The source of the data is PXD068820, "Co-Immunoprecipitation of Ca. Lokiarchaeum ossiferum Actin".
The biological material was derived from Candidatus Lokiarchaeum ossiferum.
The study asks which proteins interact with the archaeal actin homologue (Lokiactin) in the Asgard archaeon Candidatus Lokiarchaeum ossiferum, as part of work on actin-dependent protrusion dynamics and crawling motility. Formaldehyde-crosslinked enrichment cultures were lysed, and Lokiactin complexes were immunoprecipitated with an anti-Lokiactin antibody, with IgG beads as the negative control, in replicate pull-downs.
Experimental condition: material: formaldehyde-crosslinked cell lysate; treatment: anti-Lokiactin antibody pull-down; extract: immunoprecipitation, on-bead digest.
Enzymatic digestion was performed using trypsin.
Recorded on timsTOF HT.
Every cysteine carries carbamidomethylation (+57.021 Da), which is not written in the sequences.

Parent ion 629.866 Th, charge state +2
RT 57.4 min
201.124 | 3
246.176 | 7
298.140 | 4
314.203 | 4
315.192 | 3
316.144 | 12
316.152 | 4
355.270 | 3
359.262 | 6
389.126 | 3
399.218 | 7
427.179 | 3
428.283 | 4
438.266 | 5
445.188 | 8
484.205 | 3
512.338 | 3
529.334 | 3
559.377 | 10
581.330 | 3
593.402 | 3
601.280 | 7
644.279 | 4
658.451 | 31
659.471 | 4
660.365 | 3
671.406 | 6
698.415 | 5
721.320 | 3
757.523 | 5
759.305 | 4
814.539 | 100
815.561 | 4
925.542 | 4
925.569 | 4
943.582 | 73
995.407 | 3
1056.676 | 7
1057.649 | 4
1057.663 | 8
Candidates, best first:
1. SDIEGVVSILVK	high, 99%
Molecular formula: C56H99N13O19 | Bonds covered: 7 of 11 | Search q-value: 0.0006 | Protein's organism: Candidatus Lokiarchaeum | Neutral mass: 1257.717 Da
Labelled peaks: 201.124: internal-SI; 298.140: b3-H2O; 316.152: b3; 359.262: y3; 427.179: b4-H2O; 445.188: b4; 484.205: b5-H2O; 559.377: y5; 601.280: b6; 658.451: y6; 757.523: y7; 814.539: y8; 925.569: y9-H2O; 943.582: y9; 1056.676: y10